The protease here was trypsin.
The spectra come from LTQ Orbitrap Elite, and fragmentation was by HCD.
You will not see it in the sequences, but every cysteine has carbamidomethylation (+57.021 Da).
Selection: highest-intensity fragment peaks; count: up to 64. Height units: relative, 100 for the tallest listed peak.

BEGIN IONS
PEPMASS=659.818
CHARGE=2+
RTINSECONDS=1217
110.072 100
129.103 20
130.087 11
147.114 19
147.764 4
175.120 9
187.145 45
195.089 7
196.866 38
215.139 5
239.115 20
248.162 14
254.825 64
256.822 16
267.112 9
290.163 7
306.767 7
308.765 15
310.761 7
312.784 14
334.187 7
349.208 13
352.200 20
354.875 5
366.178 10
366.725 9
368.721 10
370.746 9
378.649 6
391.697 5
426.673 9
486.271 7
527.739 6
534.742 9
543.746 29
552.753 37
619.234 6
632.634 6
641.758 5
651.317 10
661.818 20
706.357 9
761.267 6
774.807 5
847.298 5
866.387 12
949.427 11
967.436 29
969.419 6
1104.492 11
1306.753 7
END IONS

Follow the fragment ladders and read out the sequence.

Precursor at m/z 659.818 and 2+, hence neutral mass 1317.621 Da.

y-ion ladder, read starting at the C-terminus, from H2O plus a proton (19.018):
y1 147.114: +128.096 = K
y2 248.162: +101.048 = T
y3 349.208: +101.046 = T
y4 486.271: +137.063 = H
y6 706.357: +220.086 = perhaps G + Y (order unknown)
y7 866.387: +160.030 = C(+57.02)
y8 967.436: +101.049 = T
y9 1104.492: +137.056 = H
Going from the last y ion to the whole peptide (MH+): 214.14 = perhaps L/I + T (order unknown)

The b-ion series, read from the N-terminus, with a start of 1.007 (one proton):
b2 215.139: +214.132 = perhaps L/I + T (order unknown)
b3 352.200: +137.061 = H

Sequence with mass gaps: <214.132>HTC<220.086>HTTK.

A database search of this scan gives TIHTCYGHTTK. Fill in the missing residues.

214.132 Da is TI, whose residues add up to 214.132.
220.086 Da is YG, whose residues add up to 220.085.
The whole peptide comes to 1317.614 Da, against 1317.621 measured.

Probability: 99%
Peak labels:
110.072 → immonium H
187.145 → a2+
552.753 → y9++
967.436 → y8+
543.746 → y9-H2O++
129.103 → y1-H2O+
239.115 → int. HT
352.200 → b3+
147.114 → y1+
248.162 → y2+
349.208 → y3+
866.387 → y7+
130.087 → y1-NH3+
1104.492 → y9+
949.427 → y8-H2O+
706.357 → y6+
486.271 → y4+
195.089 → int. GH
334.187 → b3-H2O+
215.139 → b2+